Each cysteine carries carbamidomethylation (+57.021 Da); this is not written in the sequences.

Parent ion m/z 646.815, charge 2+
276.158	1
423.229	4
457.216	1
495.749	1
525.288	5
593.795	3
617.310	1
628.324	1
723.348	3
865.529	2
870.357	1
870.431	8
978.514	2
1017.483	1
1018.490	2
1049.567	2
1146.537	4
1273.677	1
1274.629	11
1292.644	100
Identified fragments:
- 276.158: y2
- 423.229: y3
- 525.288: y9^2
- 723.348: y6
- 870.431: b8
- 978.514: y8
- 1017.483: b9
- 1018.490: b9 isotope
- 1049.567: y9
- 1146.537: b10
- 1292.644: prec
Candidate: NEAVRGQDFEK
Assignment confidence: 0.90
Next best: none found
PTMs: none
Elemental formula: C54H85N17O20
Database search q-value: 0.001
Stretches of unproven order: N1-E2, V4-R5, G6-D8

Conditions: The sample material stems from Arabidopsis thaliana. Sample conditions: material: seedlings; time: 10 days; extract: anti-GFP immunoprecipitation. The digest was prepared with trypsin. Note that the data were acquired on timsTOF Pro with CID fragmentation.